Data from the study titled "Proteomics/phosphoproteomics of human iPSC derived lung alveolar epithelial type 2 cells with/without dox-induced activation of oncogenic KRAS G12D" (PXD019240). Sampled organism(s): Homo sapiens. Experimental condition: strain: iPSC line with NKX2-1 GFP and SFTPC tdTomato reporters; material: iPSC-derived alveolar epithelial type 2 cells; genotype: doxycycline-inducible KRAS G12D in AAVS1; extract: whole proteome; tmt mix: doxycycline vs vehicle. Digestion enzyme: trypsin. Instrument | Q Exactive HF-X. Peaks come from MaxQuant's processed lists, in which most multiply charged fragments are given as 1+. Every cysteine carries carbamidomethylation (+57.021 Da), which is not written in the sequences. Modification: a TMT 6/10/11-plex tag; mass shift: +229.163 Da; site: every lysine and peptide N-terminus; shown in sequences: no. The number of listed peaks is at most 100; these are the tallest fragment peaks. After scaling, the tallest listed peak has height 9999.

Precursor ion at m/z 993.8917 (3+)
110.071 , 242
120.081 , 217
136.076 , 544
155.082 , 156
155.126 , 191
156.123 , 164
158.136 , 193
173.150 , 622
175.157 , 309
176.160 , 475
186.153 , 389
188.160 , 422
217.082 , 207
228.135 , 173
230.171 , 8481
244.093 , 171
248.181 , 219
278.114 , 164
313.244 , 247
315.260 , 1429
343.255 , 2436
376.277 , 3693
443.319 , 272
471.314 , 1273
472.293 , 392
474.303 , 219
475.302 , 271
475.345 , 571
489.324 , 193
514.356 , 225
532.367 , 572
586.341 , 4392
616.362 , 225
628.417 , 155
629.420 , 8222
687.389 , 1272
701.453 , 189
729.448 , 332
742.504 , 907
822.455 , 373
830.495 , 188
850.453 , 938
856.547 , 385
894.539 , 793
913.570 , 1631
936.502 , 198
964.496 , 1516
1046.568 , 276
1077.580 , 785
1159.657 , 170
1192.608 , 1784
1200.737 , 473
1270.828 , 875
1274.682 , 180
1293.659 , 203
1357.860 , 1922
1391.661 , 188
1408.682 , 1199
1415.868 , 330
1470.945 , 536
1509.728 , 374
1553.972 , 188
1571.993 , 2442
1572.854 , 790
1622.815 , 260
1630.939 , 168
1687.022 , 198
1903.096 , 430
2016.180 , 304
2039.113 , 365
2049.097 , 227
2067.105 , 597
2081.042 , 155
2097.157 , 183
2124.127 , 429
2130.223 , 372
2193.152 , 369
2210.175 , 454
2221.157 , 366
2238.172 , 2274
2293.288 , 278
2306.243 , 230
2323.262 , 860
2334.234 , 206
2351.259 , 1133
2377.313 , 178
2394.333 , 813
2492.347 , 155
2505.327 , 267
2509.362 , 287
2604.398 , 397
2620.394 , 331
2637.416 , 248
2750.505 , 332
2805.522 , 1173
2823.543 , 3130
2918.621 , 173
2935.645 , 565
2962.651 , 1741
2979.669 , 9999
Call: LQDTYNLDTDTISKGNLPGVK
Chance of being right: 0.99
Monoisotopic mass: 2978.6533 Da; Precursor error: -0.0 ppm; Share of listed intensity explained: 82%; Backbone bonds with an ion: 20 of 20; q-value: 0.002; Source protein: Prolyl 4-hydroxylase subunit alpha-1 (P4HA1, P13674); Residues: 137-157; Protein's organism: Homo sapiens; Observed mass: 2978.653 Da; Order not shown by the fragments: none
Peaks accounted for:
m/z 136.076: immonium Y
m/z 155.082: internal-PG
m/z 217.082: internal-DT
m/z 228.135: internal-NL
m/z 230.171: cleaved tag
m/z 244.093: internal-QD
m/z 278.114: internal-YN
m/z 315.260: a1
m/z 343.255: b1
m/z 376.277: y1
m/z 443.319: a2
m/z 471.314: b2
m/z 475.345: y2
m/z 514.356: y3-H2O
m/z 532.367: y3
m/z 586.341: b3
m/z 616.362: internal-SKGN
m/z 629.420: y4
m/z 687.389: b4
m/z 742.504: y5
m/z 822.455: a5
m/z 850.453: b5
m/z 856.547: y6
m/z 894.539: y13 2+
m/z 913.570: y7
m/z 936.502: a6
m/z 964.496: b6
m/z 1077.580: b7
m/z 1192.608: b8
m/z 1270.828: y8
m/z 1293.659: b9
m/z 1357.860: y9
m/z 1391.661: b10-NH3
m/z 1408.682: b10
m/z 1470.945: y10
m/z 1509.728: b11
m/z 1553.972: y11-H2O
m/z 1571.993: y11
m/z 1622.815: b12
m/z 1687.022: y12
m/z 1903.096: y14
m/z 2016.180: y15
m/z 2039.113: a14
m/z 2049.097: b14-H2O
m/z 2067.105: b14
m/z 2124.127: b15
m/z 2130.223: y16
m/z 2210.175: a16
m/z 2221.157: b16-NH3
m/z 2238.172: b16
m/z 2293.288: y17
m/z 2323.262: a17
m/z 2334.234: b17-NH3
m/z 2351.259: b17
m/z 2377.313: y18-NH3
m/z 2394.333: y18
m/z 2492.347: y19-NH3
m/z 2505.327: b19
m/z 2509.362: y19
m/z 2604.398: b20
m/z 2620.394: y20-NH3
m/z 2637.416: y20
m/z 2979.669: parent